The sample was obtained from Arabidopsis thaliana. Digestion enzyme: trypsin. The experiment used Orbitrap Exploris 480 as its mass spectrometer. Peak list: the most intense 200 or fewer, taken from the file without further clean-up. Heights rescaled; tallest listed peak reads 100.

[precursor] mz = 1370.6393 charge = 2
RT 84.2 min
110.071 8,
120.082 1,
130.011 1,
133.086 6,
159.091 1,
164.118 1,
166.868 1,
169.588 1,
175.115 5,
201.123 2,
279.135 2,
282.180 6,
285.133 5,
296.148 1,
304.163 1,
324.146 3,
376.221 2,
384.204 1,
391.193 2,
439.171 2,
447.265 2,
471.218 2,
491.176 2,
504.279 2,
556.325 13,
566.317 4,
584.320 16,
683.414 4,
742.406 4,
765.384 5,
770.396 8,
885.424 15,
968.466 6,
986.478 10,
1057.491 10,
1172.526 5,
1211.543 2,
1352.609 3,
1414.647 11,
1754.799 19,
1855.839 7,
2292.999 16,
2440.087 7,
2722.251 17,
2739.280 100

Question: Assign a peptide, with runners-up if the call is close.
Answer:
1) VTVFHWDTPQDLEDEYGGFLSER - 90%

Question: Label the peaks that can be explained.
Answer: immonium H at 110.071, immonium F at 120.082, immonium W at 159.091, b2 at 201.123, b3-H2O at 282.180, int. FH at 285.133, y2 at 304.163, int. HW at 324.146, int. VFH at 384.204, y3 at 391.193, int. HWD at 439.171, b4 at 447.265, int. FHW at 471.218, y4 at 504.279, a5 at 556.325, b5-H2O at 566.317, b5 at 584.320, a6 at 742.406, y7 at 765.384, b6 at 770.396, b7 at 885.424, b8-H2O at 968.466, b8 at 986.478, y9 at 1057.491, y10 at 1172.526, y12 at 1414.647, y15 at 1754.799, y16 at 1855.839

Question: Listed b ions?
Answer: b2, b4, b5, b6, b7 and b8.

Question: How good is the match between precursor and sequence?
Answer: +6.8 ppm, based on a calculated m/z of 1370.6299.

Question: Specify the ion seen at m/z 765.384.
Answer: Identity of m/z 765.384: y7 - the last 7 residues (GGFLSER), charge 1+.